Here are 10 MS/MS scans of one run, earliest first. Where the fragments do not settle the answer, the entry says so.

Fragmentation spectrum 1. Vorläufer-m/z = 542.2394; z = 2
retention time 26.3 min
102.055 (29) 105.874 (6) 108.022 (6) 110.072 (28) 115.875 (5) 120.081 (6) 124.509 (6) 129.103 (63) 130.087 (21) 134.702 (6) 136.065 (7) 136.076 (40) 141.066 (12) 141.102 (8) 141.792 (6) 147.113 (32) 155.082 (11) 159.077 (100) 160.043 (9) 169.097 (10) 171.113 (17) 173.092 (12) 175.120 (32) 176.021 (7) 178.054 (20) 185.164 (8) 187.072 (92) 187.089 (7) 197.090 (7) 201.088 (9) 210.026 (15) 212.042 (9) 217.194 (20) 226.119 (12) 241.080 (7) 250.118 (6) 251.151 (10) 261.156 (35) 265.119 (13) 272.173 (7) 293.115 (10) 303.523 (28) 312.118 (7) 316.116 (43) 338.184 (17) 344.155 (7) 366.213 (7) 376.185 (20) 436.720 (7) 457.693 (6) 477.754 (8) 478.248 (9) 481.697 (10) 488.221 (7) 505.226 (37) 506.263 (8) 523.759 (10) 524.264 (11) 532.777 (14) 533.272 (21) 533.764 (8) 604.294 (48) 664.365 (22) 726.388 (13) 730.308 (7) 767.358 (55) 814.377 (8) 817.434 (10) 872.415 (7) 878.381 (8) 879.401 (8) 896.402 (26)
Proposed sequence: DAEYVEDNK isolated at M+1 (near certain)
Modifications: none | Stretches of unproven order: D1-A2
Assignments:
102.055 Imm-E
129.103 y1-H2O
130.087 y1-NH3
136.076 Imm-Y
147.113 y1
159.077 a2
173.092 int(AE-CO)
187.072 b2
201.088 int(AE)
261.156 y2
265.119 int(EY-CO)
293.115 int(EY)
316.116 b3
376.185 y3
505.226 y4
604.294 y5
767.358 y6
896.402 y7

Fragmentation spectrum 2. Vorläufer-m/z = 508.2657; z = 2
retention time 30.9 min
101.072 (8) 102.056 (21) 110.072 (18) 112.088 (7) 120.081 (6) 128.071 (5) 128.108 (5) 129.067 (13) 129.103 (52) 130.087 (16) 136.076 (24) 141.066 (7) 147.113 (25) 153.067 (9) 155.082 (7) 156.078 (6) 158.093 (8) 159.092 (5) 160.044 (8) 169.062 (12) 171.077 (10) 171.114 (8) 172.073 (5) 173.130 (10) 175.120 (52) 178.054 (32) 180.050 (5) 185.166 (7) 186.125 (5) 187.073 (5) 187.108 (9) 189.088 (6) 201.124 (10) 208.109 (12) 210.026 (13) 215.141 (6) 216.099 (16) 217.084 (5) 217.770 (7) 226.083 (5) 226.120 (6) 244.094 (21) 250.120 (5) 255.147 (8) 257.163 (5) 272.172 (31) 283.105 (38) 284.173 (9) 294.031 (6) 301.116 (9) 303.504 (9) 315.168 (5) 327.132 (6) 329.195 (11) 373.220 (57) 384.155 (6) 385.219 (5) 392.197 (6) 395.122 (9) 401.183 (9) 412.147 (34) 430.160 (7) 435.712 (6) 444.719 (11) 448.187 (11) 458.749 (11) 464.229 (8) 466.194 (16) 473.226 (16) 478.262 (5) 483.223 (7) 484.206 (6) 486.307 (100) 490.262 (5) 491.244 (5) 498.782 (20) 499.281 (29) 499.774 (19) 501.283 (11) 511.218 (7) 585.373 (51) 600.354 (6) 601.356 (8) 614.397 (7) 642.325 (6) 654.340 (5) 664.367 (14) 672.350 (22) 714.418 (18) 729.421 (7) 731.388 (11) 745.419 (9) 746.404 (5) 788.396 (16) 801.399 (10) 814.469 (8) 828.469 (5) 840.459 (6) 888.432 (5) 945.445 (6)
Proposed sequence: EGNEVITPR isolated at M+1 (near certain)
Modifications: none | Stretches of unproven order: E1-G2
Assignments:
102.056 a1
112.088 Imm-R-NH3
158.093 y1-NH3
169.062 b2-H2O
175.120 y1
187.073 b2
255.147 y2-NH3
272.172 y2
283.105 b3-H2O
301.116 b3
373.220 y3
412.147 b4-H2O
430.160 b4
486.307 y4
511.218 b5-H2O
585.373 y5
714.418 y6
828.469 y7

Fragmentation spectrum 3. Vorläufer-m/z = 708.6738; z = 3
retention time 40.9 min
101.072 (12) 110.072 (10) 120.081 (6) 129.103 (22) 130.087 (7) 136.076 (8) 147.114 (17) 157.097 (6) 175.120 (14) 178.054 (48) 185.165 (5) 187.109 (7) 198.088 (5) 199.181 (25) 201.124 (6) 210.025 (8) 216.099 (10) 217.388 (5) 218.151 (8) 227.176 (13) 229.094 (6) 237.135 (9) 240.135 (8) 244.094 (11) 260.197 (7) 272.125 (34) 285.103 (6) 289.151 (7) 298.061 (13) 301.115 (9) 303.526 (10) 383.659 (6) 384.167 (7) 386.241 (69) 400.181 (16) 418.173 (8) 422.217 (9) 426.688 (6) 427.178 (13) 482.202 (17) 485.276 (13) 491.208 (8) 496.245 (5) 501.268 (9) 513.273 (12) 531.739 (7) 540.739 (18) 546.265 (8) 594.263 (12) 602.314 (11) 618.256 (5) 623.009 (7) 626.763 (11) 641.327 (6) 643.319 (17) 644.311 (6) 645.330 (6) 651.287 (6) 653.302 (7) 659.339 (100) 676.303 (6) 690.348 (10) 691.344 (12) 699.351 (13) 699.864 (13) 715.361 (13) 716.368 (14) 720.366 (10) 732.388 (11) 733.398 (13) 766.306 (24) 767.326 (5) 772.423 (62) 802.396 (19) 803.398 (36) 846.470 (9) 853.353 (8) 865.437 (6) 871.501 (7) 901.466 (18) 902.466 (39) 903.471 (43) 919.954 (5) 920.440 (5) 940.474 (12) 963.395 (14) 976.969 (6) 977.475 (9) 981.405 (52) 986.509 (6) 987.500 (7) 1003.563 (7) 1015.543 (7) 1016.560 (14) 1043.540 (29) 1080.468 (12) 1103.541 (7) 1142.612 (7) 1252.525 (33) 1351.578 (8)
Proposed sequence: HVGQGDGDSQVGDVLGTDPAAK isolated at M+1 (near certain)
Modifications: none | Stretches of unproven order: H1-V2, G3-Q4, G5-D6, P19-A20
Assignments:
101.072 Imm-Q
110.072 Imm-H
129.103 y1-H2O
130.087 y1-NH3
147.114 y1
157.097 int(VG)
198.088 int(SQ-H2O)
201.124 y2-NH3
216.099 int(SQ)
218.151 y2
237.135 b2
240.135 int(PAA)
272.125 int(VGD)
301.115 int(QGD)
383.659 b8^2
386.241 y4
400.181 int(QVGD)
418.173 b9-H2O^2
422.217 b4
427.178 b9^2
482.202 b10-H2O^2
491.208 b10^2
501.268 y5
513.273 y11-H2O^2
531.739 b11-H2O^2
540.739 b11^2
594.263 b6
602.314 y6
618.256 b13-NH3^2
626.763 b13^2
641.327 y7-H2O
651.287 b7
659.339 y7
676.303 b14^2
766.306 b8
772.423 y8
853.353 b9
871.501 y9
963.395 b10-H2O
981.405 b10
986.509 y10
1043.540 y11
1080.468 b11
1142.612 y12
1252.525 b13
1351.578 b14

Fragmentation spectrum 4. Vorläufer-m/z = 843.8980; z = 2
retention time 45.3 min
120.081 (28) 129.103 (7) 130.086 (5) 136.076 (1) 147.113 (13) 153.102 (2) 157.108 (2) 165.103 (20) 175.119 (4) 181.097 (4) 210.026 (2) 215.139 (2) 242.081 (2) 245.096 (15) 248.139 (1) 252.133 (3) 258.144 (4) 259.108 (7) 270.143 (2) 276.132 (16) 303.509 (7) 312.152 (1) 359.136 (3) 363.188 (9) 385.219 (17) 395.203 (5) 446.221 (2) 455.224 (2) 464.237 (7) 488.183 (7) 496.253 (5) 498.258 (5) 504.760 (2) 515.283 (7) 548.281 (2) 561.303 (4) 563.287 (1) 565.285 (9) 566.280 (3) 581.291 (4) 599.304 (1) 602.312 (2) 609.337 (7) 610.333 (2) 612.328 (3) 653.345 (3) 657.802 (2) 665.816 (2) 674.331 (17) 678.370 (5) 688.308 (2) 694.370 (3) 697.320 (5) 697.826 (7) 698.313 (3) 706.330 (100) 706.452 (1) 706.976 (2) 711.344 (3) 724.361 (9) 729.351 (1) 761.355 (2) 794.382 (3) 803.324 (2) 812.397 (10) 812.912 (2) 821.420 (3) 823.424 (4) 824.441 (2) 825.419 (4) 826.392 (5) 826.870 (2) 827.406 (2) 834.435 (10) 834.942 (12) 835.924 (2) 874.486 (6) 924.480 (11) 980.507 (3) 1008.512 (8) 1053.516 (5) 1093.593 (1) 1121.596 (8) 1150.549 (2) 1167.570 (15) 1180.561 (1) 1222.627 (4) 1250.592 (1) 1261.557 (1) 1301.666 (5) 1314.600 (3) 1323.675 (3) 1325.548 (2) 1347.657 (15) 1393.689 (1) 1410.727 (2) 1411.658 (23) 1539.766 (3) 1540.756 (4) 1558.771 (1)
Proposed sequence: FQPM[+15.9949]NE[+14.0157]SVDLTGYR (long shot); FQPM[+15.9949]NESVD[+14.0157]LTGYR (long shot)
Assignments under the best match:
120.081 Imm-F
136.076 Imm-Y
157.108 y1-H2O
175.119 y1
215.139 int(LT)
245.096 int(PM[+15.9949])
248.139 a2
259.108 b2-NH3
276.132 b2
359.136 int(PM[+15.9949]N)
395.203 y3
496.253 y4
609.337 y5
657.802 y11^2
674.331 y12-CH4SO^2
697.320 y12-H2O^2
697.826 y12-NH3^2
706.330 y12^2
724.361 y6
761.355 y13-H2O^2
823.424 y7
1053.516 y9
1150.549 y10-NH3
1167.570 y10
1314.600 y11
1347.657 y12-CH4SO
1411.658 y12

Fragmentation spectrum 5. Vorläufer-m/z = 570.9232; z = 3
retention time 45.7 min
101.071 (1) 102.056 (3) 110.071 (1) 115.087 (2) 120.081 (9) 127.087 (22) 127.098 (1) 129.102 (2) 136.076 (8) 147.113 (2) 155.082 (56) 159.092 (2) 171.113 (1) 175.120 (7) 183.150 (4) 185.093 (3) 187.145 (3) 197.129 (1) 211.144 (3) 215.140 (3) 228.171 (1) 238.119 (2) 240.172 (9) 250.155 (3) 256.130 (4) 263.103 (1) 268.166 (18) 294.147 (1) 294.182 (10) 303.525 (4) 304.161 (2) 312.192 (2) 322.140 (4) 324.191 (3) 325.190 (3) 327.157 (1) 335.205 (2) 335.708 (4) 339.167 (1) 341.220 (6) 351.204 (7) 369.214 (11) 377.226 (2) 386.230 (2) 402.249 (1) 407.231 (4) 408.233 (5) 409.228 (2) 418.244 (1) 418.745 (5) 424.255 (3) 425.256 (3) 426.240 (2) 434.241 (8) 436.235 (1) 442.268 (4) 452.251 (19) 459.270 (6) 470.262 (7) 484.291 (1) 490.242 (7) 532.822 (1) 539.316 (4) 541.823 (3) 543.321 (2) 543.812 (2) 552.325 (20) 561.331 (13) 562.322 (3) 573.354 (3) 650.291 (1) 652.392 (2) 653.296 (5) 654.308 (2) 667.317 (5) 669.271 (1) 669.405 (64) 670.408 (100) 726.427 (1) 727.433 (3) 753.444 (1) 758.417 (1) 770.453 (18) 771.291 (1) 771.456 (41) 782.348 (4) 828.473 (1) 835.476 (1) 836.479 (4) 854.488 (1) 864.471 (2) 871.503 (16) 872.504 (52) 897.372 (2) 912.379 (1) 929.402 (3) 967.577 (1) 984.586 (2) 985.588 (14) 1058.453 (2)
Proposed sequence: NPRP[+15.9949]ADFDEYWER (long shot); NP[+15.9949]RPADFDEYWER (long shot)
Assignments under the best match:
102.056 Imm-E
120.081 Imm-F
136.076 Imm-Y
159.092 Imm-W
175.120 y1
304.161 y2
327.157 y4^2
490.242 y3
650.291 b6-NH3
653.296 y4
667.317 b6
782.348 y5
897.372 y6
912.379 b8-NH3
929.402 b8
1058.453 b9

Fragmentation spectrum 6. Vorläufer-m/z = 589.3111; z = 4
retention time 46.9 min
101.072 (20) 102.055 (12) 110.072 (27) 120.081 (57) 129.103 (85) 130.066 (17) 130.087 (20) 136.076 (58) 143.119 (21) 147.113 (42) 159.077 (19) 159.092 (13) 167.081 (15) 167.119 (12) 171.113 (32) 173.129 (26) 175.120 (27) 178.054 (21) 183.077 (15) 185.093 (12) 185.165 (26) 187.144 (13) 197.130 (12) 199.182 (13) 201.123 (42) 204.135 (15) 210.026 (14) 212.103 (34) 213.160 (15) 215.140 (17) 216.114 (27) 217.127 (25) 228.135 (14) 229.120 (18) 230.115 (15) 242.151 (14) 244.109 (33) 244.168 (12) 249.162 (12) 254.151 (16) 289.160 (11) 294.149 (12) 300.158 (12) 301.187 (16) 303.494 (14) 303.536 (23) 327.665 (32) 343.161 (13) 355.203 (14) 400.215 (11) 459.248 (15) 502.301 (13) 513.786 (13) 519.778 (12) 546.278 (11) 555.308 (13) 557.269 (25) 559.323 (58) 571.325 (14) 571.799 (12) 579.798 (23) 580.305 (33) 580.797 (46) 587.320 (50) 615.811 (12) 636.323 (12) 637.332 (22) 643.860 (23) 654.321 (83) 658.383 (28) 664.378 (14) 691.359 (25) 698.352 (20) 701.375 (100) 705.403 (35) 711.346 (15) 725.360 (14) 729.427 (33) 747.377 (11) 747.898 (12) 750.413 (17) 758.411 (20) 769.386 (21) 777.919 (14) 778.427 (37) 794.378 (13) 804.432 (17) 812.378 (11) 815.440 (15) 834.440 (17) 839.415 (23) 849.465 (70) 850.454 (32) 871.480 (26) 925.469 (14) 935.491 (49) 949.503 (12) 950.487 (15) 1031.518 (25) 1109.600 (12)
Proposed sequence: KLVARDDIDFIDINAPSDAHK isolated at M+1 (near certain)
Modifications: none | Stretches of unproven order: K1-D9, I13-N14, S17-H20
Assignments:
110.072 Imm-H
120.081 Imm-F
129.103 y1-H2O
130.087 y1-NH3
147.113 y1
327.665 y6^2
343.161 int(DIN)
513.786 b9^2
557.269 y5
587.320 b10^2
643.860 b11^2
654.321 y6
701.375 b12^2
725.360 y7
769.386 y14-H2O^2
850.454 b15^2

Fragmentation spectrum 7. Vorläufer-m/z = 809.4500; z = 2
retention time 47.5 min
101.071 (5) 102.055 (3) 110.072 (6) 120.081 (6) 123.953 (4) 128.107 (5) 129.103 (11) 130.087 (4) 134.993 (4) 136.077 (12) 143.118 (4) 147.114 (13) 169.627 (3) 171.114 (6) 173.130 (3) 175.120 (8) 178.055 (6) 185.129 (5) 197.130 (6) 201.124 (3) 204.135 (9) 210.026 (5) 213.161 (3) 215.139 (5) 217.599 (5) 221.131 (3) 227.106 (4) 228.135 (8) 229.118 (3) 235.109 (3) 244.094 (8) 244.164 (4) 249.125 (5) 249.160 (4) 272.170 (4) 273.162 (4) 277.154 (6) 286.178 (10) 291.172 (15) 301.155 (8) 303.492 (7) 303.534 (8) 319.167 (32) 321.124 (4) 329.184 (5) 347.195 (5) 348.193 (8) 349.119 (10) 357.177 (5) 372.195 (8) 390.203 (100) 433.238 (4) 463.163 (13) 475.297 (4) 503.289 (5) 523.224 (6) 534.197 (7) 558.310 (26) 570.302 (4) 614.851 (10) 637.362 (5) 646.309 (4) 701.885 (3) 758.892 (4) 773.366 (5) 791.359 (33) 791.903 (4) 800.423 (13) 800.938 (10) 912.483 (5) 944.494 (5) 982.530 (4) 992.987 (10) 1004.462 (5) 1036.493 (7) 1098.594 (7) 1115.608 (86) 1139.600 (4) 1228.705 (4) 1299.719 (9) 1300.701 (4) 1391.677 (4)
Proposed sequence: [+42.0106]-LYAIPTNKEITQGK (toss-up)
Assignments:
101.071 Imm-Q
102.055 Imm-E
128.107 a1
129.103 y1-H2O
130.087 y1-NH3
136.077 Imm-Y
147.114 y1
185.129 int(AI)
197.130 int(IT-H2O)
204.135 y2
215.139 int(IT)
235.109 int(YA)
291.172 a2
301.155 b2-H2O
319.167 b2
348.193 int(YAI)
372.195 b3-H2O
390.203 b3
433.238 y4
475.297 a4
503.289 b4
558.310 y10^2
614.851 y11^2
800.938 p-NH3^2
1098.594 y10-NH3
1115.608 y10
1228.705 y11
1299.719 y12

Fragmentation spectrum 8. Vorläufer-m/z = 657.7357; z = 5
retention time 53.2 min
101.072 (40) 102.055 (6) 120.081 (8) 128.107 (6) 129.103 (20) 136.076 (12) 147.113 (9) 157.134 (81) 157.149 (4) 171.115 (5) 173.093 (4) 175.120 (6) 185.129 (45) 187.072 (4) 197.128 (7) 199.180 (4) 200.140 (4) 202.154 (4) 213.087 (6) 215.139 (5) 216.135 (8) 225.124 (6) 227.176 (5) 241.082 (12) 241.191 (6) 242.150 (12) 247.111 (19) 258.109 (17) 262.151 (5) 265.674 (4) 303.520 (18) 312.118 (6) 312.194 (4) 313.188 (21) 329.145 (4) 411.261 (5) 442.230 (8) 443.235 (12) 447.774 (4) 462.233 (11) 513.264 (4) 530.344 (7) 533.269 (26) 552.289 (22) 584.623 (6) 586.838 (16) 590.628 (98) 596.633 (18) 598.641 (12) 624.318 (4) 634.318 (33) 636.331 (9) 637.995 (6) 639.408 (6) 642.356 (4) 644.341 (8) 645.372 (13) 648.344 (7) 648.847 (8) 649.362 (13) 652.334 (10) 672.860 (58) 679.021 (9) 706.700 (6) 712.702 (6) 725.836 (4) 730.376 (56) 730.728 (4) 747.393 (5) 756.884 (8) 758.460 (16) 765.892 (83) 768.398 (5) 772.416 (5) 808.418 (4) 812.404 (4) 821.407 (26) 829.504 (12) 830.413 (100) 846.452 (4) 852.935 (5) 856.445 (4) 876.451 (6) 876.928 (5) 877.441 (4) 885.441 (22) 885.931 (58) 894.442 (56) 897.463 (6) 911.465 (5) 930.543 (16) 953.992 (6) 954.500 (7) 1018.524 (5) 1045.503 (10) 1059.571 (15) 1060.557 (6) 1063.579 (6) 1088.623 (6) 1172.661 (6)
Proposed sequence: SKMGAVQNRLEHTINNLQ[+0.9840]TASENLTAAESR (toss-up); SKMGAVQNRLEHTINNLQTASENLTAAESR isolated at M+1 (long shot); SKMGAVQNRLEHTIN[+0.9840]NLQTASENLTAAESR (long shot); SKMGAVQNRLEHTINN[+0.9840]LQTASENLTAAESR (long shot)
Assignments under the best match:
101.072 Imm-Q
102.055 Imm-E
175.120 y1
216.135 b2
262.151 y2
462.233 y4
533.269 y5
598.641 b16^3
634.318 y6
636.331 b17^3
730.376 y7-NH3
747.393 y7
897.463 b16^2
953.992 b17^2
954.500 b9-H2O
1018.524 b18^2

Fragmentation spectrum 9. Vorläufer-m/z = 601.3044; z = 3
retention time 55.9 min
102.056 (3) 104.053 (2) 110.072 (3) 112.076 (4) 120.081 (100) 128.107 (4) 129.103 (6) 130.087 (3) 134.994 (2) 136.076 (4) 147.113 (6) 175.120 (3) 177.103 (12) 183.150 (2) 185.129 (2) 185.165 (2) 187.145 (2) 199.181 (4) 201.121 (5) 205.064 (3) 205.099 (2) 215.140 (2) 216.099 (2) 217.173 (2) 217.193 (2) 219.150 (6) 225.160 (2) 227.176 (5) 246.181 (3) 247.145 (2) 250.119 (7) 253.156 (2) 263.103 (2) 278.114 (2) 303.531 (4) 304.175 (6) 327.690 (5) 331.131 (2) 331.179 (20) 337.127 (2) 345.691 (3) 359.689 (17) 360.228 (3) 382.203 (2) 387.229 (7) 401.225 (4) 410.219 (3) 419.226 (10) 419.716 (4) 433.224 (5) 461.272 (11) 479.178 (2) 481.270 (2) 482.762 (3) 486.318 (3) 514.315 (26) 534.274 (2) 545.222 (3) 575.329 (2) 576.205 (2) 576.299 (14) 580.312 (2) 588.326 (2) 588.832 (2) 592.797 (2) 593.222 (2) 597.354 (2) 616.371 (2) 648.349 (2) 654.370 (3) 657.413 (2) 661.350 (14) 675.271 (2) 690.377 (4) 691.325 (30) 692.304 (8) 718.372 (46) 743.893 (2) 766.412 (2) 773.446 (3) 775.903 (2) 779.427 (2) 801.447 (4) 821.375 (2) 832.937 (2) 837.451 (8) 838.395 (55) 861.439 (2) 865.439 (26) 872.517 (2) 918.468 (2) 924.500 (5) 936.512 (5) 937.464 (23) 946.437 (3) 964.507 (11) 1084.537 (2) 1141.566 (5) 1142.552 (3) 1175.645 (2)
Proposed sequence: RFPLM[+15.9949]GFVFDDTNVK (near certain)
Modifications: oxidation on M5 | Precursor error: +2.5 ppm | Stretches of unproven order: R1-F2
Assignments:
104.053 Imm-M
120.081 Imm-F
129.103 y1-H2O
130.087 y1-NH3
147.113 y1
177.103 int(GF-CO)
201.121 b3^2
205.064 int(M[+15.9949]G)
205.099 int(GF)
216.099 int(TN)
219.150 int(FV-CO)
246.181 y2
247.145 int(FV)
263.103 int(FD)
304.175 b2
331.179 b5^2
359.689 b6^2
360.228 y3
401.225 b3
433.224 b7^2
461.272 y4
479.178 int(FDDT)
482.762 b8^2
486.318 a4
514.315 b4
576.299 y5
597.354 b5-CH4SO
654.370 b6-CH4SO
661.350 b5
690.377 a6
691.325 y6
718.372 b6
801.447 b7-CH4SO
821.375 y7-NH3
838.395 y7
865.439 b7
936.512 a8
937.464 y8
964.507 b8
1084.537 y9

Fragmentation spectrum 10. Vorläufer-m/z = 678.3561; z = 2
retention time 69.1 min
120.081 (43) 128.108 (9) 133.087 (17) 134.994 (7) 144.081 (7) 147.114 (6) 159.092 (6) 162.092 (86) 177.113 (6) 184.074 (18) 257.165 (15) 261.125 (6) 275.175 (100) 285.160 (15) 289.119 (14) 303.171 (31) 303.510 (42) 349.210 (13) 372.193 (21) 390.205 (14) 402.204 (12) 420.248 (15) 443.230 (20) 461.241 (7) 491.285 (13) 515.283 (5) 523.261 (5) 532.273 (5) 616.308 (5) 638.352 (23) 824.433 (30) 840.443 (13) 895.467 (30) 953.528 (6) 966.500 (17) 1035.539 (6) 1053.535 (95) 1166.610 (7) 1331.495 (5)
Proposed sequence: [+42.0106]-FLSAAWFAATTK (very likely)
Modifications: acetylation on the N-terminus | Precursor error: +4.1 ppm | Stretches of unproven order: none
Assignments:
120.081 Imm-F
147.114 y1
159.092 Imm-W
162.092 a1
275.175 a2
285.160 b2-H2O
303.171 b2
349.210 y3
372.193 b3-H2O
390.205 b3
420.248 y4
443.230 b4-H2O
461.241 b4
491.285 y5
532.273 b5
638.352 y6
824.433 y7
895.467 y8
966.500 y9
1035.539 y10-H2O
1053.535 y10
1166.610 y11

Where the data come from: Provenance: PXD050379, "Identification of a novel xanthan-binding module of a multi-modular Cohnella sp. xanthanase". This sample is of Cohnella sp. origin. A xanthan-degrading Cohnella sp. isolate from spoiled food thickener was grown on LB, glucose mineral medium or xanthan mineral medium. Culture supernatant secretomes (three biological replicates per medium) were compared by label-free proteomics to find xanthan-induced enzymes, leading to the xanthanase CspXan9 and its novel CBM66 xanthan-binding module. The sample: strain: 56 VKM B-36720; genome: JAZDQE000000000; material: culture supernatant (secretome); extract: in-gel tryptic digest. The proteins were cleaved with trypsin. Tandem mass spectra were obtained on Q Exactive HF by means of HCD fragmentation.